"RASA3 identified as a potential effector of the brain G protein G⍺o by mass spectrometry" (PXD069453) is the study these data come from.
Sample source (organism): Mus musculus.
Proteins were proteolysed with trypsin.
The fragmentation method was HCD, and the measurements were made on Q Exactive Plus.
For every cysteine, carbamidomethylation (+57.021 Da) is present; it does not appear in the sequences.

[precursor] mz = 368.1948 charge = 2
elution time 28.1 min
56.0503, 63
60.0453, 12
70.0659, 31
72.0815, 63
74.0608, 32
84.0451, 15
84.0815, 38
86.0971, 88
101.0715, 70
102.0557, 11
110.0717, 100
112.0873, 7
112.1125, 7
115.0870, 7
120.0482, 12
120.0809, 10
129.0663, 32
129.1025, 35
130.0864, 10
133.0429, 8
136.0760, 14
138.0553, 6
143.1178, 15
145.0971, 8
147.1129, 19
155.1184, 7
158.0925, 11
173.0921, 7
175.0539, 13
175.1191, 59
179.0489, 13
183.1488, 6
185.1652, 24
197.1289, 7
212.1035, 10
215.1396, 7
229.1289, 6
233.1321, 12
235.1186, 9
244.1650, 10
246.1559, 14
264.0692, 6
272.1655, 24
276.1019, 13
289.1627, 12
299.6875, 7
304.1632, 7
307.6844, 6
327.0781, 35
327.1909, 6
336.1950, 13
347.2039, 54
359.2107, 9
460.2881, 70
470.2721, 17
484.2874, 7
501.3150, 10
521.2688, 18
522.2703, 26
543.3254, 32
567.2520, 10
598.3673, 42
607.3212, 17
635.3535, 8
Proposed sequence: GAM(ox)LTAR
Match probability: 95%
Alternative assignments: none close
Monoisotopic mass: 734.3745 Da; Precursor mass error: +0.7 ppm; Explained intensity: 41%; Protein: Intercellular adhesion molecule 5 (Icam5, Q60625); Species: Mus musculus; Precursor neutral mass: 734.375 Da
Matched peaks: 86.0971 is Imm-L/I | 101.0715 is a2+ | 460.2881 is y4+ | 175.1191 is y1+ | 347.2039 is y3+ | 74.0608 is Imm-T | 129.0663 is b2+ | 543.3254 is y5-CH4SO+ | 272.1655 is y5-CH4SO++ | 607.3212 is y5+ | 246.1559 is y2+ | 276.1019 is b3+ | 336.1950 is parent-CH4SO++ | 158.0925 is y1-NH3+ | 212.1035 is b3-CH4SO+ | 304.1632 is y5++ | 112.0873 is Imm-R-NH3 | 229.1289 is y2-NH3+